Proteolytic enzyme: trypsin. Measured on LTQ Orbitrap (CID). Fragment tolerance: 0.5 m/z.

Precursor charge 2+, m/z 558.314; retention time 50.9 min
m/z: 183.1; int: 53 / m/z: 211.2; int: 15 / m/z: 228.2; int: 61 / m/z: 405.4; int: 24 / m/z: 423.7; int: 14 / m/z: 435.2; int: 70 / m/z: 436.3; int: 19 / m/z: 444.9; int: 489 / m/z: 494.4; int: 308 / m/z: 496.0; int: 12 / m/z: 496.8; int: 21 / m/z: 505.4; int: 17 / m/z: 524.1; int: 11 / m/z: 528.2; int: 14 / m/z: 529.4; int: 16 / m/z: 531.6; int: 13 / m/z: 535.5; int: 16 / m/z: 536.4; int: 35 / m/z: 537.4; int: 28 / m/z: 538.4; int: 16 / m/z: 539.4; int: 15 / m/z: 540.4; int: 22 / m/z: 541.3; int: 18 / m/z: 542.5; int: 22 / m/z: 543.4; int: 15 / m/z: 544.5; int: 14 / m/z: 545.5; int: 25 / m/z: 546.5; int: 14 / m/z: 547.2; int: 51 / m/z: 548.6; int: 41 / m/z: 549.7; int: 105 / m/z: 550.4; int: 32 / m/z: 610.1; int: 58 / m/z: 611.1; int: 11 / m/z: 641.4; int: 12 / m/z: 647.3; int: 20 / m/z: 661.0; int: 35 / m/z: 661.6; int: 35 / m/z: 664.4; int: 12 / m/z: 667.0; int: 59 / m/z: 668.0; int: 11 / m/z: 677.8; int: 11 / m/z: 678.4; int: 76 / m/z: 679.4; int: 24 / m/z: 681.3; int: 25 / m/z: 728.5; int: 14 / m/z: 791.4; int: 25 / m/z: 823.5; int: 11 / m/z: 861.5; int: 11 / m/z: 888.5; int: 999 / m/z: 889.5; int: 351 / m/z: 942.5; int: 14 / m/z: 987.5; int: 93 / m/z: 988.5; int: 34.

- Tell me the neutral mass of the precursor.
  1114.613 Da, found by subtracting 1.00728 from the m/z and multiplying the difference by 2.

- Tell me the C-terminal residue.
  R, arginine.

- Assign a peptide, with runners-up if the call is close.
  KVPLNEPYR - 99%

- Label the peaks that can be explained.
  888.5 → y7
444.9 → y7++
889.5 → y7 13C
494.4 → y8++
987.5 → y8
678.4 → y5
435.2 → y3
228.2 → b2
547.2 → y4-NH3
988.5 → y8 13C
681.3 → b6
791.4 → y6
679.4 → y5 13C
436.3 → y3 13C

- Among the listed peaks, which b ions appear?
  b2 and b6.

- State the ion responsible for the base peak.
  m/z 888.5 = y7; the last 7 residues (PLNEPYR), charge 1+.